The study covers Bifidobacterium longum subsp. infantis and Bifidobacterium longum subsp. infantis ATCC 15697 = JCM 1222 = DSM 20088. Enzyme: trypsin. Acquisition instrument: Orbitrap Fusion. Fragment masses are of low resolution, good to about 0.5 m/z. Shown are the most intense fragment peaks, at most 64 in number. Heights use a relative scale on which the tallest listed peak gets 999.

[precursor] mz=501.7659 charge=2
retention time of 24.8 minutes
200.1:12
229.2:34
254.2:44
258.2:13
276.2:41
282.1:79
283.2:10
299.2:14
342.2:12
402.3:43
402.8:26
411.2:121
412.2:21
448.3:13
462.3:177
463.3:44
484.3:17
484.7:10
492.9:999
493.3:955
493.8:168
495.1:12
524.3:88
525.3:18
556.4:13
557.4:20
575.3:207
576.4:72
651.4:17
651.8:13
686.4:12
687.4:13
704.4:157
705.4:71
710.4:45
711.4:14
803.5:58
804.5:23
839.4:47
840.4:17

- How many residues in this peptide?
  A total of 8 residues.

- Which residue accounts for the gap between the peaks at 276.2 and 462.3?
  The interval measures 186.1 and matches tryptophan (W), residue mass 186.1.

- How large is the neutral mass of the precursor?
  Mass (neutral) 1001.517 Da, computed as (m/z − 1.00728) × 2.

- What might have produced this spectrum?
  QAVELWEK
Posterior probability: 0.99

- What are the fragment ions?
  p-H2O++ at 492.9, y4 at 575.3, y3 at 462.3, y5 at 704.4, b4-NH3 at 411.2, b5-NH3 at 524.3, b3-NH3 at 282.1, y4 isotope at 576.4, y5 isotope at 705.4, y6 at 803.5, b7-NH3 at 839.4, b6-NH3 at 710.4, y3 isotope at 463.3, y6++ at 402.3, y2 at 276.2, y6 isotope at 804.5, b4-NH3 isotope at 412.2, y4-H2O at 557.4, b5-NH3 isotope at 525.3, b7-NH3 isotope at 840.4, b6-NH3 isotope at 711.4

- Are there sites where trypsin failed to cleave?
  Zero.